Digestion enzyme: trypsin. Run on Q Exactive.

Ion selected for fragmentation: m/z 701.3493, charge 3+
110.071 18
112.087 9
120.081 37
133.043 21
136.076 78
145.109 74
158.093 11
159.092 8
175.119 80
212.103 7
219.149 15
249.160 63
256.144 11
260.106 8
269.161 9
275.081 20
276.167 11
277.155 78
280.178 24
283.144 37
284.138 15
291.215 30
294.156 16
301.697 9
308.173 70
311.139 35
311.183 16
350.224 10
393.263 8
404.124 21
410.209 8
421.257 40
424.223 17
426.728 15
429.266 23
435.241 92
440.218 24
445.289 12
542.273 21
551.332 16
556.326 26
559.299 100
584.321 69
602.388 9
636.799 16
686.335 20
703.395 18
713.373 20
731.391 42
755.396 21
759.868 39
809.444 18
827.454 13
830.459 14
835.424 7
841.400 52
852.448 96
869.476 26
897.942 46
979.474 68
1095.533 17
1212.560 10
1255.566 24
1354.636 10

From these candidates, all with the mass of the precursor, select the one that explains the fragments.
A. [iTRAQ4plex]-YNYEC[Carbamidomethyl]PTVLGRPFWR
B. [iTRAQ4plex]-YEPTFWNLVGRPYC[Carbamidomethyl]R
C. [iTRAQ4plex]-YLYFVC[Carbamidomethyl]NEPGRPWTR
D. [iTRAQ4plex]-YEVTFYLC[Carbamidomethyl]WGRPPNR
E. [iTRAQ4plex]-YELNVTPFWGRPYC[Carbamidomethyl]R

Option: C; peptide: [iTRAQ4plex]-YLYFVC[Carbamidomethyl]NEPGRPWTR. The number of matched b and y ions is 3 for A, 3 for B, 15 for C, 3 for D and 3 for E.

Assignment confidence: firm, 99%
Fragment matches: 112.087: immonium R-NH3; 120.081: immonium F; 133.043: immonium C(cam); 136.076: immonium Y; 145.109: intact tag; 158.093: y1-NH3+; 159.092: immonium W; 175.119: y1+; 249.160: int(LY-CO); 256.144: int(PW-CO); 260.106: int(VC[Carbamidomethyl]); 275.081: int(C[Carbamidomethyl]N); 276.167: y2+; 277.155: int(LY); 280.178: a1+; 283.144: int(YF-CO); 284.138: int(PW); 308.173: b1+; 311.139: int(YF); 311.183: int(PGR); 393.263: a2+; 404.124: int(C[Carbamidomethyl]NE); 410.209: int(YFV); 421.257: b2+; 424.223: int(LYF); 426.728: y7-NH3++; 435.241: y7++; 542.273: y4-NH3+; 556.326: a3+; 559.299: y4+; 584.321: b3+; 636.799: y10++; 686.335: y11++; 703.395: a4+; 713.373: b4-H2O+; 731.391: b4+; 755.396: y6-NH3+; 759.868: y12++; 830.459: b5+; 841.400: y13++; 852.448: y7-NH3+; 869.476: y7+; 897.942: y14++; 1095.533: y9-NH3+; 1255.566: y10-NH3+; 1354.636: y11-NH3+